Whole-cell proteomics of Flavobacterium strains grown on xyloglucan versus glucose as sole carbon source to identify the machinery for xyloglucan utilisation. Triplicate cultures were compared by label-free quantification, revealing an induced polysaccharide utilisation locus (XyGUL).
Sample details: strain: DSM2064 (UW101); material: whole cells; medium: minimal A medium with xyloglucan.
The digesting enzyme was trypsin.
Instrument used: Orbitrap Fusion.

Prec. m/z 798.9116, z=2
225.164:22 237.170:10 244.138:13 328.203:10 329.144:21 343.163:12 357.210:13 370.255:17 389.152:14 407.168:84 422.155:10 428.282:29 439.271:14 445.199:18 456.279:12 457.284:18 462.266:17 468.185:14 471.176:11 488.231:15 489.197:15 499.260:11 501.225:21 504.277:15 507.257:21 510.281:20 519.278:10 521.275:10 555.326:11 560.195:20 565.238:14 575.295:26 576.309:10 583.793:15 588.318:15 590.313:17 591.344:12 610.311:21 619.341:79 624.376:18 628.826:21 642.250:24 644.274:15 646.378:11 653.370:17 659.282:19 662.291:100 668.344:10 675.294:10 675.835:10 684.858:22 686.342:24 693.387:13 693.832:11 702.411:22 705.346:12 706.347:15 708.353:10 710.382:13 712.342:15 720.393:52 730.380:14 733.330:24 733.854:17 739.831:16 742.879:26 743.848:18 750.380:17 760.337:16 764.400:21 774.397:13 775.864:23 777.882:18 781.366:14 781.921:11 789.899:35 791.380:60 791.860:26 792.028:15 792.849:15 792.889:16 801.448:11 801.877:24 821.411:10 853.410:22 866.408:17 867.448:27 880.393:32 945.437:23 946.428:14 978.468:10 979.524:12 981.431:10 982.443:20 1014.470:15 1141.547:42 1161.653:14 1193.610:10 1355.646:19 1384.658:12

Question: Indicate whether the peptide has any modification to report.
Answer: No, none.

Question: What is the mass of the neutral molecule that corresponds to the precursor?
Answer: In daltons, 1595.809, from (m/z − 1.00728) × 2.

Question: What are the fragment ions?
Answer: {"462.266": "y(4)", "576.309": "y(5) +N", "705.346": "y(6) +E", "978.468": "y(9) +TTA", "1141.547": "y(10) +Y", "1355.646": "y(12) +DV", "357.210": "b(3) +KLD", "456.279": "b(4) +V", "619.341": "b(5) +Y", "720.393": "b(6) +T", "225.164": "b(2)-NH3", "428.282": "a(4)", "591.344": "a(5)", "789.899": "p-H2O(2+)"}

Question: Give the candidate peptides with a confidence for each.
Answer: KLDVYTTAENSSLR (prob. 0.99)

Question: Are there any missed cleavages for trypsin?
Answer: Yes, 1; the enzyme did not cut after K1.

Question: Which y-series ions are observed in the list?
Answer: y4, y5, y6, y9, y10 and y12.